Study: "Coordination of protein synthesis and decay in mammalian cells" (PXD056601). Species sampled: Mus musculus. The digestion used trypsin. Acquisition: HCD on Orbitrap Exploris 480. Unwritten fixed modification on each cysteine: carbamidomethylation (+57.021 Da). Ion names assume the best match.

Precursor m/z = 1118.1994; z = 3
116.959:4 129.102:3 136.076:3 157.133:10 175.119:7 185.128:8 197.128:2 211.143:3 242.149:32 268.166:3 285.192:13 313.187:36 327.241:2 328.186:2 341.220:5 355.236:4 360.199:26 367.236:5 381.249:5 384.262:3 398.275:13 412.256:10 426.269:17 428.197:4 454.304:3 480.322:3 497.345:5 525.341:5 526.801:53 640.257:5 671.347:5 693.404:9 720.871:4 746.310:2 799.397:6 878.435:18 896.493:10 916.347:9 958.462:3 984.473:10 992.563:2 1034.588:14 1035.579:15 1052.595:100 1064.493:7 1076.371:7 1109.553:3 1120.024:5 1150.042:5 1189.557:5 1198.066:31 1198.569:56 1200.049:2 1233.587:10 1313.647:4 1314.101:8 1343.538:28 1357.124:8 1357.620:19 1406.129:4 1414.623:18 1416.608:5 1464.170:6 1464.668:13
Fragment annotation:
y1 +R	175.119
y3 +NA	360.199
y6 +PVD	671.347
y9 +PRK	1052.595
y9^2	526.801
y12^2 +SWD	720.871
y14^2 +WE	878.435
y16^2 +PD	984.473
y17^2 +C	1064.493
y20^2 +PGL	1198.066
y21^2 +A	1233.587
y23^2 +SC	1357.124
y24^2 +D	1414.623
y25^2 +V	1464.170
b2 +AL	185.128
b3 +G	242.149
b4 +A	313.187
b5 +L	426.269
b6 +V	525.341
b10	958.462
y9-H2O	1034.588
y9-NH3	1035.579
y20-NH3^2	1189.557
y24-NH3^2	1406.129
a2	157.133
a4	285.192
a5	398.275
a6	497.345
PV internal	197.128
PGL internal	268.166
LVD internal	328.186
GALV internal	341.220
LGAL internal	355.236
PGLC internal	428.197
PRKPVD internal	693.404
y20^2 13C	1198.569
y23^2 13C	1357.620
y25^2 13C	1464.668
Assignment: ALGALVDSCAPGLCPDWESWDPRKPVDNAR (confidence 99%)
Modified residues: only the fixed ones
Elemental formula: C145H222N42O46S2
Monoisotopic mass: 3351.5765 Da
Precursor mass error: -0.0 ppm
Cleavages seen: 16 of 29
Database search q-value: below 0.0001
Organism: Mus musculus
Measured neutral mass: 3351.576 Da
Residues whose order the peaks leave open: A1-L2, S8-C9, P11-L13, P15-D16, W17-E18, S19-D21, P22-K24, P25-D27, N28-A29